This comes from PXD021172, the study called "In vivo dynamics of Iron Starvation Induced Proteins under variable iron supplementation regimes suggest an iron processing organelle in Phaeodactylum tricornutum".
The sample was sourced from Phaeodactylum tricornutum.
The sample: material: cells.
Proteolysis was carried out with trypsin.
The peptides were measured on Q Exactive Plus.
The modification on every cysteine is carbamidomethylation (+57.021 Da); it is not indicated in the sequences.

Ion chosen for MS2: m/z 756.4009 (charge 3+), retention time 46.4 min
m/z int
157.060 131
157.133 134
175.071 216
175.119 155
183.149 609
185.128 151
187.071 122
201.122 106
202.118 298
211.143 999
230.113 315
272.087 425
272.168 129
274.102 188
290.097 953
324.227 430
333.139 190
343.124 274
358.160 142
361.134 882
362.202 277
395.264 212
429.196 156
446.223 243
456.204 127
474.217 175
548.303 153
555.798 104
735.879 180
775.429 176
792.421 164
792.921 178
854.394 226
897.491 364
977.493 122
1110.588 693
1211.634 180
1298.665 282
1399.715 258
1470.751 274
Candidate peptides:
* SSDALPLIATSTPTHNLSVSQK [high, 99%]
Modifications: none; Elemental formula: C97H163N27O35; Monoisotopic mass: 2266.1805 Da; Share of listed intensity explained: 86%; Cleavages seen: 13 of 21; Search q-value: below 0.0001; Protein match: Uncharacterized protein (PTTT1_LOCUS5838, A0A8J9SNZ0); Residues: 11-32; Precursor neutral mass: 2266.181 Da; Residues the ladder does not order: P6-L7, P13-H15, N16-L17, S18-V19, S20-K22
Interpreted peaks: {"362.202": "y3+ +SQK", "548.303": "y5+ +SV", "775.429": "y7+ +NL", "1110.588": "y10+ +PTH", "555.798": "y10++", "1211.634": "y11+ +T", "1298.665": "y12+ +S", "1399.715": "y13+ +T", "1470.751": "y14+ +A", "735.879": "y14++", "792.421": "y15++ +I", "897.491": "y17++ +PL", "175.071": "b2+ +SS", "290.097": "b3+ +D", "361.134": "b4+ +A", "474.217": "b5+ +L", "157.060": "b2-H2O+", "272.087": "b3-H2O+", "343.124": "b4-H2O+", "456.204": "b5-H2O+", "333.139": "a4+", "446.223": "a5+", "157.133": "int AL-CO", "183.149": "int LP-CO", "185.128": "int AL", "187.071": "int DA", "201.122": "int LS", "211.143": "int LP", "274.102": "int SDA", "324.227": "int LPL", "395.264": "int ALPL", "792.921": "y15++ iso1"}